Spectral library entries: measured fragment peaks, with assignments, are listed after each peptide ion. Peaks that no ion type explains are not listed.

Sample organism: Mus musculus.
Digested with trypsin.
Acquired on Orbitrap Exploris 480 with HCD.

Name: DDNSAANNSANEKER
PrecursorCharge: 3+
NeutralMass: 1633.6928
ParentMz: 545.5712
peak_mz: [175.119,203.066,231.062,432.257,531.250,558.257,561.299,566.773,602.287,645.808,658.316,675.346,746.367,833.399,947.451,1132.534]
int: [74,39,41,16,31,17,18,32,18,13,16,39,57,100,29,21]
annotation: ["y1","a2","b2","y3","y9²⁺","y10-NH3²⁺","y4","y10²⁺","y11²⁺","y12²⁺","y5-NH3","y5","y6","y7","y8","y10"]
ID confidence: 0.99

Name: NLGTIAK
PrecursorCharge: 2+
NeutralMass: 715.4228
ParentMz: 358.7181
peak_mz: [129.102,130.086,147.113,157.134,171.113,185.128,200.139,201.122,211.108,215.139,218.150,228.134,254.149,272.160,331.233,432.280,471.292,489.303,602.387]
int: [43,24,38,3,3,5,100,4,4,3,53,9,26,14,16,7,12,55,9]
annotation: ["y1-H2O","y1-NH3","y1","internal-IA-CO","internal-LG","internal-IA","a2","y2-NH3","b2-NH3","internal-TI","y2","b2","internal-LGT-H2O","internal-LGT","y3","y4","y5-H2O","y5","y6"]
ID confidence: 0.99

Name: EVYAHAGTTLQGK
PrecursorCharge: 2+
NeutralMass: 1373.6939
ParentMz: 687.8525
peak_mz: [110.071,129.102,130.086,136.075,147.113,201.123,204.134,229.118,315.166,332.194,444.244,456.749,600.283,671.315,704.393,775.430,983.521,1146.591]
int: [44,100,22,37,49,68,33,36,20,10,11,30,12,20,26,40,13,12]
annotation: ["imm H","y1-H2O","y1-NH3","imm Y","y1","a2","y2","b2","y3-NH3","y3","internal-TTLQ","y9²⁺","b5","b6","y7","y8","y10","y11"]
ID confidence: 0.99